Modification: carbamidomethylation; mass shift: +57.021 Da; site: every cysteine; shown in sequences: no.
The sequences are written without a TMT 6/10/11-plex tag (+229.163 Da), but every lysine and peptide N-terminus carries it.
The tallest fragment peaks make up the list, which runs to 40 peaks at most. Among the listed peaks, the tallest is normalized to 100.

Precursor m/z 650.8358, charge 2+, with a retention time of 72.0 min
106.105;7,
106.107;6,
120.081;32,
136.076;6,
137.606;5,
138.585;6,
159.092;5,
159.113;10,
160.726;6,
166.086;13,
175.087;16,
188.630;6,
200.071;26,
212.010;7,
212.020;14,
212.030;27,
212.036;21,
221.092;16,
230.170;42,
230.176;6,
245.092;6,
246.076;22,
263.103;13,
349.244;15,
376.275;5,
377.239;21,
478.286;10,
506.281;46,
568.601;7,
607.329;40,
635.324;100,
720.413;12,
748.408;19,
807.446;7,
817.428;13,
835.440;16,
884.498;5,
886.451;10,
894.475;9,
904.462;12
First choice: FEEISSVNF (very high, 99%)
Monoisotopic mass: 1299.6550 Da
Precursor error: +1.6 ppm
Source protein: FACT complex subunit Ssrp1 (Ssrp, Q05344)
Position in protein: 371-379
Measured neutral mass: 1299.657 Da
Cleavage: one end was not made by the enzyme
Order not fixed by the main ion series: S6-N8
Fragment matches: 120.081 = F immonium, 166.086 = y1, 230.170 = whole tag, 263.103 = y2-NH3, 349.244 = a1, 377.239 = b1, 478.286 = a2, 506.281 = b2, 607.329 = a3, 635.324 = b3, 720.413 = a4, 748.408 = b4, 807.446 = a5, 817.428 = b5-H2O, 835.440 = b5, 904.462 = b6-H2O

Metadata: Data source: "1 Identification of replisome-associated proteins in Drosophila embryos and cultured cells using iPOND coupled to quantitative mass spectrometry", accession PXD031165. Organism of origin: Drosophila melanogaster. Sample details: material: whole embryos; time: 3-5 h after egg laying (post-MZT); extract: iPOND streptavidin pull-down of EdU-labelled nascent chromatin; multiplexed conditions: EdU pulse and thymidine chase replicates. The digest was prepared with trypsin. Peptide fragmentation: HCD.